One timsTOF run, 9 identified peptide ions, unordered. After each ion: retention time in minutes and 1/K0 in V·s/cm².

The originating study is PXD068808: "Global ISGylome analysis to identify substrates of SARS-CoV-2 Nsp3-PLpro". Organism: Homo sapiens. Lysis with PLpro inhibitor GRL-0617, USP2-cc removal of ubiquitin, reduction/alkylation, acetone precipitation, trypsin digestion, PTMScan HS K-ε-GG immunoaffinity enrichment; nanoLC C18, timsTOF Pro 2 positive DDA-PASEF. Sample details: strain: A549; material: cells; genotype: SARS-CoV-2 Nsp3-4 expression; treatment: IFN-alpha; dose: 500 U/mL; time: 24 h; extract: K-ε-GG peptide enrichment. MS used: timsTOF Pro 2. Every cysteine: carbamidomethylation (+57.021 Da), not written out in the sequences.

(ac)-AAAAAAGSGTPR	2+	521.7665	22.0	0.863
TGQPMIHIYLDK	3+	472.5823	33.8	0.784
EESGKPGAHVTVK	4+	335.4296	14.8	0.702
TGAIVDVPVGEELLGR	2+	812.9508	43.0	1.037
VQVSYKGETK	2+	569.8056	18.2	0.877
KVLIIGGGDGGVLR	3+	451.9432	32.7	0.798
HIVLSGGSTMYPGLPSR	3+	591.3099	33.6	0.884
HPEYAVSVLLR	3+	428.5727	35.0	0.744
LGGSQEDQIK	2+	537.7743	19.2	0.824